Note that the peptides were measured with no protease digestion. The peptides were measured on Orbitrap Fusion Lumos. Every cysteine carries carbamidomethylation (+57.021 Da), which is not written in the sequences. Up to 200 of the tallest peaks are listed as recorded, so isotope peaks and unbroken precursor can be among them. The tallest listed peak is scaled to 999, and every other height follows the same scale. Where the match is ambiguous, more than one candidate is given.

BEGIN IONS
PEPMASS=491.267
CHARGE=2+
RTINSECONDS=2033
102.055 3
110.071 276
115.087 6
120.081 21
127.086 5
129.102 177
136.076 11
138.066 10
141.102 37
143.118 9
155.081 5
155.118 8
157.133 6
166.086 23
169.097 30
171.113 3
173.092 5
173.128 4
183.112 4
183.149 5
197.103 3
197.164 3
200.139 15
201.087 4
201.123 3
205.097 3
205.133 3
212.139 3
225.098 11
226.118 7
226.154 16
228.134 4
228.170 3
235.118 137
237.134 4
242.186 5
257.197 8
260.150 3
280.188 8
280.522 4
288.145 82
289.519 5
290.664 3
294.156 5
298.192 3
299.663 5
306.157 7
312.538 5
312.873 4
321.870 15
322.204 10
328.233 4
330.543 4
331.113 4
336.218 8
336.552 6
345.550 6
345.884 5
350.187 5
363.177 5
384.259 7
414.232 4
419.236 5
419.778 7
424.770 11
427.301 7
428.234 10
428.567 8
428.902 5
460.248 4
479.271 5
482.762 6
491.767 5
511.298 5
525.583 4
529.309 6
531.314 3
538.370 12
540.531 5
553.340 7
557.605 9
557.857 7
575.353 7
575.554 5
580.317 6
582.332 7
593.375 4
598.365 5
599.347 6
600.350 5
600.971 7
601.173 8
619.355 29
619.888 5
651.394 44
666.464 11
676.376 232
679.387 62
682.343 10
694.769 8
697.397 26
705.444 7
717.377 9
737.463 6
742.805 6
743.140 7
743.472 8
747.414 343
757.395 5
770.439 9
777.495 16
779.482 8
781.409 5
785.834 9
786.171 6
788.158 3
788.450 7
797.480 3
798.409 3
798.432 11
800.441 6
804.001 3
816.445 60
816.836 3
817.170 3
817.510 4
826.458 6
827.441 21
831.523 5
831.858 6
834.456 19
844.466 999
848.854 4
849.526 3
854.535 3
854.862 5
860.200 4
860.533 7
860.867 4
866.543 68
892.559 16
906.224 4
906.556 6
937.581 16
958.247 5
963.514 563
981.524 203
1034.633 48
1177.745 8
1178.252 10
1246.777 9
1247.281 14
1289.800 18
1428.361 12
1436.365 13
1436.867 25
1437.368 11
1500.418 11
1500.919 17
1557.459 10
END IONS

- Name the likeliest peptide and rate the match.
  * HPAGPRTVF (prob. 99%)

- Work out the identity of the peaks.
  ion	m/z
y1	166.086
y5	619.355
y6	676.376
y7	747.414
y8	844.466
b2	235.118
b3	306.157
b4	363.177
b7	717.377
b8	816.445
y8-H2O	826.458
y8-NH3	827.441
b3-H2O	288.145
b6-H2O 2+	299.663
b7-H2O 2+	350.187
b8-H2O	798.432
a8	788.450
parent	981.524
int(GP-CO)	127.086
int(PA-CO)	141.102
int(GP)	155.081
int(PA)	169.097
int(TV-CO)	173.128
int(TV-H2O)	183.112
int(TV)	201.123
int(PAG)	226.118
int(PAGPR)	479.271
int(PAGPRT)	580.317
imm. H	110.071
imm. F	120.081

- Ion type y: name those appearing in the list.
  y1, y5, y6, y7 and y8.

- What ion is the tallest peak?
  m/z 844.466: y8, the last 8 residues (PAGPRTVF), charge 1+.

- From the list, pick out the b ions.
  b2, b3, b4, b7 and b8.

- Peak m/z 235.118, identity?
  The signal at m/z 235.118 corresponds to b2, namely the first 2 residues (HP), charge 1+.